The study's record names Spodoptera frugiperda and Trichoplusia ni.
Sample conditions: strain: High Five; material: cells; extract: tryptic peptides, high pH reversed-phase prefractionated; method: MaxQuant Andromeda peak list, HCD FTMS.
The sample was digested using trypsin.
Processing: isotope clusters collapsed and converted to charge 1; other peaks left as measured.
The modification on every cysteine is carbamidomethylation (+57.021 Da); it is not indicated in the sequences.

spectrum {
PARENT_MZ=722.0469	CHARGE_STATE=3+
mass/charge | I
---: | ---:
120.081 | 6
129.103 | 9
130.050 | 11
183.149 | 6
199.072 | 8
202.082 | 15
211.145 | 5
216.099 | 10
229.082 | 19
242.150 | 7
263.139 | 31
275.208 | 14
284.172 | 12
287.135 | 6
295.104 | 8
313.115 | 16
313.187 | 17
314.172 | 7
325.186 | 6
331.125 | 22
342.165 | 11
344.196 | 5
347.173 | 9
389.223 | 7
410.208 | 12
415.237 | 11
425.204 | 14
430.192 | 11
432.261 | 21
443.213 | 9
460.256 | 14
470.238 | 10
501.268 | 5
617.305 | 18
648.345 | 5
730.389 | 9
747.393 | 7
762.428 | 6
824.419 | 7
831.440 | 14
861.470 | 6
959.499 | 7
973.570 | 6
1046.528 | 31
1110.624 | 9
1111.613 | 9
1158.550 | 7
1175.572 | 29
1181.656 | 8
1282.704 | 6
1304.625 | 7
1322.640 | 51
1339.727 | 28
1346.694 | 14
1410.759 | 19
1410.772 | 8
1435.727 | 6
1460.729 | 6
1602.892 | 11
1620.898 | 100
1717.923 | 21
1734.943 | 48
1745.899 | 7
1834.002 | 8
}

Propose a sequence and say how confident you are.
[Acetyl]-SSNVNPLAGTAHLLDELDKK
Match probability: 0.99

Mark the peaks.
y15+ at 1620.898, y16+ at 1734.943, y12+ at 1339.727, b3+ at 331.125, y16-NH3+ at 1717.923, y13+ at 1410.759, b3-H2O+ at 313.115, internal-SN at 202.082, y2+ at 275.208, y15-H2O+ at 1602.892, b4+ at 430.192, b1+ at 130.050, y1-H2O+ at 129.103, y9+ at 1110.624, b2-H2O+ at 199.072, y17+ at 1834.002, y10+ at 1181.656, y6+ at 747.393, internal-LAG at 242.150, internal-NPL at 325.186, internal-PL-CO at 183.149, y11+ at 1282.704, y14++ at 762.428, internal-PL at 211.145

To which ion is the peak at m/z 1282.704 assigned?
The ion y11+ gives the peak at m/z 1282.704; it corresponds to the last 11 residues (TAHLLDELDKK), charge 1+.

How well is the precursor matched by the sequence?
The deviation from the calculated m/z of 722.0463 is +0.8 ppm.